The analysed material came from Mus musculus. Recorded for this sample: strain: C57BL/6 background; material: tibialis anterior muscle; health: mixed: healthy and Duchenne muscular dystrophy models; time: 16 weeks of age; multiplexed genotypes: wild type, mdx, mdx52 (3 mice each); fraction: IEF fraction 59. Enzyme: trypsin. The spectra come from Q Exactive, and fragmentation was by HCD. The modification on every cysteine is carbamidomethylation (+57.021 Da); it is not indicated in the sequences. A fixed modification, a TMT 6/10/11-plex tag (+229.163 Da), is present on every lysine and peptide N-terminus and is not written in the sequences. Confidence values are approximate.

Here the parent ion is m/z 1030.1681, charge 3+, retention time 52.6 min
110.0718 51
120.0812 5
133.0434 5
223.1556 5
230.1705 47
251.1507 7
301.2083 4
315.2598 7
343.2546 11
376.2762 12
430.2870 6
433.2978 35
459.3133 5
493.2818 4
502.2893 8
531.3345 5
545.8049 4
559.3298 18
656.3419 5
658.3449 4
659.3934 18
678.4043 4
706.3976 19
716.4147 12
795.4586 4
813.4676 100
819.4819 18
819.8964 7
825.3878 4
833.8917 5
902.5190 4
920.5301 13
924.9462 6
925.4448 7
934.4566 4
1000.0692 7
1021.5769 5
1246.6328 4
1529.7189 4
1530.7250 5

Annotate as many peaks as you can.
376.2762 = y1, 433.2978 = y2, 659.3934 = y4, 716.4147 = y5, 813.4676 = y6, 343.2546 = b1, 430.2870 = b2, 559.3298 = b3, 706.3976 = b4, 819.4819 = b5, 920.5301 = b6, 1021.5769 = b7, 1529.7189 = b11, 833.8917 = b12 2+, 795.4586 = y6-H2O, 902.5190 = b6-H2O, 924.9462 = b14-H2O 2+, 315.2598 = a1, 531.3345 = a3, 678.4043 = a4, 223.1556 = internal HL-CO, 251.1507 = internal HL, 110.0718 = imm H, 120.0812 = imm F, 133.0434 = imm C(cam), 230.1705 = cleaved tag, 925.4448 = b14-H2O 2+ isotope, 1530.7250 = b11 isotope

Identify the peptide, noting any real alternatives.
LSEFLTTSCCTHLSFM(+15.99)DPGPEGK
Conf.: 0.99

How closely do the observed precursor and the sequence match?
The calculated value is m/z 1030.1659, and the resulting error is +2.2 ppm.